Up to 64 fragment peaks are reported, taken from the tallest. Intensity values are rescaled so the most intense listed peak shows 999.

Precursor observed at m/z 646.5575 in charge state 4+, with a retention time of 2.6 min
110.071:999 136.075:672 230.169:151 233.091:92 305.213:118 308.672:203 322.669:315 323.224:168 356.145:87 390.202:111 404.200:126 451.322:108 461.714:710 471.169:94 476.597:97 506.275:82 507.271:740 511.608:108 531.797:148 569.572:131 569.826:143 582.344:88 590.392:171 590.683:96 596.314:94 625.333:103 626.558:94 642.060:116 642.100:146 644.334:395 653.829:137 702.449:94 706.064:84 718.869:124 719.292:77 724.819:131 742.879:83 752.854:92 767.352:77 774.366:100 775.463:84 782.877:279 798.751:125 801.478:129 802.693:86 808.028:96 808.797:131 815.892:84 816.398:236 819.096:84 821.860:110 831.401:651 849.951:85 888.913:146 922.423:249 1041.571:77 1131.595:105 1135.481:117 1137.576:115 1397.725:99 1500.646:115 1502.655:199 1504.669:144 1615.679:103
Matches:
1) (tmtpro)-SN(deam)HYDPEEDEEYYRK(tmtpro) (prob. 0.98)
Mods: a TMTpro tag on the N-terminus, deamidation on N2 and a TMTpro tag on K15
Molecular formula: C101[13C]14H165N23[15N]4O40
Precursor error: -1.9 ppm
Intensity explained: 57%
Backbone bonds with an ion: 9 of 14
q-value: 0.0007
From protein: Tight junction protein 1 (TJP1, Q07157)
Location: 1343-1357
Order not fixed by the main ion series: S1-N2, E11-R14
Fragment matches:
451.322: y1
531.797: y5^2
596.314: y6^2
653.829: y7^2
782.877: y9^2
831.401: y10^2
888.913: y11^2
507.271: b2
644.334: b3
322.669: b3^2
404.200: b4^2
922.423: b5
461.714: b5^2
590.392: y2-17
774.366: y9-17^2
642.060: precursor-18^4
356.145: PEE internal
471.169: DPEE internal
110.071: imm(H)
136.075: imm(Y)
305.213: whole tag

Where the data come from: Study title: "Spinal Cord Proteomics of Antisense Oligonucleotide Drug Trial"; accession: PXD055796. This sample is of Homo sapiens origin. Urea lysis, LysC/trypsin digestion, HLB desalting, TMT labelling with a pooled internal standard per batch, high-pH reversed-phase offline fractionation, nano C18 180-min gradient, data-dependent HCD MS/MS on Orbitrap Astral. The enzyme used for digestion was trypsin. How were the spectra acquired? On Orbitrap Astral, using HCD.